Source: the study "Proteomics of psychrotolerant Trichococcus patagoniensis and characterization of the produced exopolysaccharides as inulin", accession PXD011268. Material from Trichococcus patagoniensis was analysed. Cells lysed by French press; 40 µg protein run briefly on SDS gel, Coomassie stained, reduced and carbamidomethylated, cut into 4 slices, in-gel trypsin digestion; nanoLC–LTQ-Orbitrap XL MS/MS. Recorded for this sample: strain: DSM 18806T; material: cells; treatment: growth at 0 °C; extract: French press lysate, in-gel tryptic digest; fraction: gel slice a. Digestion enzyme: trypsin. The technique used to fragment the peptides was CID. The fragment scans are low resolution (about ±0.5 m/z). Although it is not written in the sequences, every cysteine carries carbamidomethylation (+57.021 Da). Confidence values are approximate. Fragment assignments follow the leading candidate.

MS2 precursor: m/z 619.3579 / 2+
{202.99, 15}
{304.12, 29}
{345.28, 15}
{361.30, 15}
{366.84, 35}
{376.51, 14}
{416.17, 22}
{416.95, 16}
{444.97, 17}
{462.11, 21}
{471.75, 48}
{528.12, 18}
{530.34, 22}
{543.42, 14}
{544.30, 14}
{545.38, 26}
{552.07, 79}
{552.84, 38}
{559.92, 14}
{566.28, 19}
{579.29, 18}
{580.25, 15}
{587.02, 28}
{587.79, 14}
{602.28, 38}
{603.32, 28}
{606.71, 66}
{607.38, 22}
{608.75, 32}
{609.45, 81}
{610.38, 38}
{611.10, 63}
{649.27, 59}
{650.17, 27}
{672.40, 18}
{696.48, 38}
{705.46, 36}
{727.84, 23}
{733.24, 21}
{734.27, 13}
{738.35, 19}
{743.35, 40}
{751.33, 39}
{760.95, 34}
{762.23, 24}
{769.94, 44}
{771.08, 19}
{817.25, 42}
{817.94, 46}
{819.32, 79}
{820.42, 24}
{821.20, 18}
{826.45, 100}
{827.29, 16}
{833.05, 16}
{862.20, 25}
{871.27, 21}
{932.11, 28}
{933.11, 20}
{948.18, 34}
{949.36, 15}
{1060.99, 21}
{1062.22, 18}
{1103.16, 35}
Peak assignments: 345.28 is y3 +GIR; 416.17 is y4 +A; 544.30 is y5 +K; 672.40 is y6 +Q; 743.35 is y7 +A; 871.27 is y8 +Q; 471.75 is y9++ +A; 566.28 is b6
ID: [-17.0265]-QAIAQAQKAGIR, probability 99%
Modified residues: cyclisation to pyroglutamate on the N-terminus
Formula: C53H92N18O16
Calculated monoisotopic mass: 1236.6939 Da
Precursor error: +6.0 ppm
Cleavages seen: 7 of 11
Taxon: Trichococcus patagoniensis
Neutral mass: 1236.701 Da